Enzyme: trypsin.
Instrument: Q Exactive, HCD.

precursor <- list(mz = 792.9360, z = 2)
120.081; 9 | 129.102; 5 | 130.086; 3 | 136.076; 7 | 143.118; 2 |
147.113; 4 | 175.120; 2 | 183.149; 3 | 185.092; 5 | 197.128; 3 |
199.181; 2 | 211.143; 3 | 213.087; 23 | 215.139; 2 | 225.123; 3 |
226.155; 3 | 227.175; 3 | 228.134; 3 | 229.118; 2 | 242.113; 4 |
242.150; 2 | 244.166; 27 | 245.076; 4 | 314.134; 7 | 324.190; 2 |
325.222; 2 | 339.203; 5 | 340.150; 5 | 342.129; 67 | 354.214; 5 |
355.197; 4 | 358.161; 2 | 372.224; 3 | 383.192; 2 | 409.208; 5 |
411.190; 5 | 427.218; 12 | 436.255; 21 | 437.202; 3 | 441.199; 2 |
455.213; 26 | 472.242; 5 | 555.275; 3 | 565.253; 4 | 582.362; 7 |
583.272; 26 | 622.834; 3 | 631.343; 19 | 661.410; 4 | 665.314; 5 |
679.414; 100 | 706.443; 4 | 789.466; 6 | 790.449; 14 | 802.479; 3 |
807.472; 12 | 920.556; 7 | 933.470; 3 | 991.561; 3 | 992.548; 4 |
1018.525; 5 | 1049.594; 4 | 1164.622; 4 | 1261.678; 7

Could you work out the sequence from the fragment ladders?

Precursor: m/z 792.9360; charge: 2+; neutral mass: 1583.857 Da.

Beginning at water plus a proton (19.018), read the y ions from the C-terminus:
y1 147.113: +128.095 = K
y2 244.166: +97.053 = P
y3 372.224: +128.058 = Q
y5 582.362: +210.138 = a gap consistent with L/I + P
y6 679.414: +97.052 = P
y7 807.472: +128.058 = Q
y8 920.556: +113.084 = L/I
y9 1049.594: +129.038 = E
y10 1164.622: +115.028 = D
y11 1261.678: +97.056 = P
Step from the last y ion to MH+: 323.19 = a gap, not read here

Stepping through the b ions from the N-terminus, beginning from a proton (1.007):
b? 225.123: +224.116 = a gap, not read here
b? 324.190: +99.067 = V
b? 665.314: +341.124 = a gap, not read here

Combined: (224.116 Da)VPDELQP(210.138 Da)QPK. These steps give only the mass of each gap. Leu and Ile weigh the same, so both are written L.

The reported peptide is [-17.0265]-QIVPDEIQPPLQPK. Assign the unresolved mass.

[-17.0265]-QI accounts for the 224.116 gap (calc. 224.116).
PL accounts for the 210.138 gap (calc. 210.137).
Calculated mass 1583.856 Da; observed 1583.857 Da.

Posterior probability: 99%
Ions assigned: 679.414 is y6, 342.129 is internal PDE, 244.166 is y2, 455.213 is internal PDEI, 583.272 is internal PDEIQ, 213.087 is internal PD, 436.255 is internal IQPP, 631.343 is y11++, 790.449 is y7-NH3, 807.472 is y7, 920.556 is y8, 1261.678 is y11, 582.362 is y5, 354.214 is y3-H2O, 339.203 is internal IQP, 129.102 is y1-H2O, 665.314 is b6, 185.092 is internal PD-CO, 340.150 is internal DEI-H2O, 1049.594 is y9, 1164.622 is y10, 355.197 is y3-NH3, 147.113 is y1, 245.076 is internal DE, 622.834 is y11-NH3++, 372.224 is y3, 197.128 is a2, 183.149 is internal PL-CO, 225.123 is b2, 226.155 is y2-H2O, 211.143 is internal PL, 130.086 is y1-NH3, 441.199 is internal VPDE, 324.190 is b3, 358.161 is internal DEI, 242.150 is internal IQ